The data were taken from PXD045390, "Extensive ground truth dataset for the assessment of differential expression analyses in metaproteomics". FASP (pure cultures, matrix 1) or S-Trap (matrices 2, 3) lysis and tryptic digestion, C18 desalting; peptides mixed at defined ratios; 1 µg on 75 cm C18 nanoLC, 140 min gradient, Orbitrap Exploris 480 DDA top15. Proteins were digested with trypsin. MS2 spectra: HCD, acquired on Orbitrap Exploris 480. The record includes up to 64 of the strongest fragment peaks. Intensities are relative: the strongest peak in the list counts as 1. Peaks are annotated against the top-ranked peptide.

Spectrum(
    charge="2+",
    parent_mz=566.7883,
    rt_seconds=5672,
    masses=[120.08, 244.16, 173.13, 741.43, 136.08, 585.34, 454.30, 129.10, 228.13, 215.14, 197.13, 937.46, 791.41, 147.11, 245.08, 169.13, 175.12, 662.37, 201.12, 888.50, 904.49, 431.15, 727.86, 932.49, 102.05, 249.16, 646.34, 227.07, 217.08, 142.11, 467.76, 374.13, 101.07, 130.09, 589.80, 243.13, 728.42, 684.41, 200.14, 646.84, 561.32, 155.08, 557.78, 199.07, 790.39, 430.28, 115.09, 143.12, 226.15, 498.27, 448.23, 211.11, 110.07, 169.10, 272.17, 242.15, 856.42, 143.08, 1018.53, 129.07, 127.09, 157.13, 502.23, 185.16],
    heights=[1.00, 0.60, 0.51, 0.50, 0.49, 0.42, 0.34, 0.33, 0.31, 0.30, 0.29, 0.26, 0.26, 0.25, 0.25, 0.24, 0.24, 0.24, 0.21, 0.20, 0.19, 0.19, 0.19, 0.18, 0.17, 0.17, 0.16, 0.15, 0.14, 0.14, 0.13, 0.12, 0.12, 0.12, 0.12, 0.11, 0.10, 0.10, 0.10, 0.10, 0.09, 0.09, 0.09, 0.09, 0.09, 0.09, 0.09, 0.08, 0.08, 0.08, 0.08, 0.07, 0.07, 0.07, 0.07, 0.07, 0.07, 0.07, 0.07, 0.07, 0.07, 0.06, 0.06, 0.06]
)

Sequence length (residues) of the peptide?
A total of 10 residues.

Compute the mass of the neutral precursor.
Computed: 1131.562 Da. Method: (m/z − 1.00728) × 2.

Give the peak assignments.
a(1) 102.05
imm. F 120.08
y(1)-H2O 129.10
y(1)-NH3 130.09
y(1) 147.11
a(2) 217.08
y(2)-H2O 226.15
b(2)-H2O 227.07
y(2) 244.16
b(2) 245.08
b(3)-H2O 374.13
b(4)-H2O 431.15
y(4) 454.30
precursor-H2O(2+) 557.78
y(5) 585.34
y(6) 684.41
y(7) 741.43
y(8) 888.50

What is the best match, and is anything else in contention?
EDFGVMPLPK
Match confidence: 99%
Alternative assignments: n/a

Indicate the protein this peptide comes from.
Substrate-binding component of ABC transporter (pRL110364, Q1M622, Rhizobium johnstonii), residues 275 to 284 (other genes whose proteins hold it: 6).

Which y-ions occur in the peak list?
y1, y2, y4, y5, y6, y7 and y8.

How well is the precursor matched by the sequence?
With a calculated m/z of 566.7890, the error comes to -1.2 ppm.